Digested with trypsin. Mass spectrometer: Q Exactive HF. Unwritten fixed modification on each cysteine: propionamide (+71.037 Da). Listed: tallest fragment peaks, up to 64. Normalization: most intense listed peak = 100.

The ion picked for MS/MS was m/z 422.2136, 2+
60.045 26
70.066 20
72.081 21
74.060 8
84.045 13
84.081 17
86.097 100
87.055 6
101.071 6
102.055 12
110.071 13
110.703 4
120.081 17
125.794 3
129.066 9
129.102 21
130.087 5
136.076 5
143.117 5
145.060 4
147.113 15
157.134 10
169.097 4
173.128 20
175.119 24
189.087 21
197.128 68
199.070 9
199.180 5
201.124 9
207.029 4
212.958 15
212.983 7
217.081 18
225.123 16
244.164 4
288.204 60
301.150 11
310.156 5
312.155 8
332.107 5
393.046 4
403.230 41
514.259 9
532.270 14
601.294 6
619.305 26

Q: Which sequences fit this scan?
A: [Gln->pyro-Glu]-QISEDLR, probability 0.98

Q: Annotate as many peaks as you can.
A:
immonium S	60.045
a1	84.045
immonium L/I	86.097
immonium Q	101.071
immonium E	102.055
int(IS-CO)	173.128
y1	175.119
int(SE-CO)	189.087
a2	197.128
int(SE-H2O)	199.070
int(IS)	201.124
int(SE)	217.081
b2	225.123
y2	288.204
y5-H2O++	301.150
y5++	310.156
b3	312.155
int(SED)	332.107
y3	403.230
y4-H2O	514.259
y4	532.270
y5-H2O	601.294
y5	619.305

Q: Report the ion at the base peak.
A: The ion observed at m/z 86.097 is immonium L/I. It represents the immonium ion of leucine or isoleucine.

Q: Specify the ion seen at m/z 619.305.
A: m/z 619.305, ion y5, the last 5 residues (SEDLR), charge 1+.

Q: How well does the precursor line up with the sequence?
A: Taking 422.2140 as the calculated m/z, the error equals -0.9 ppm.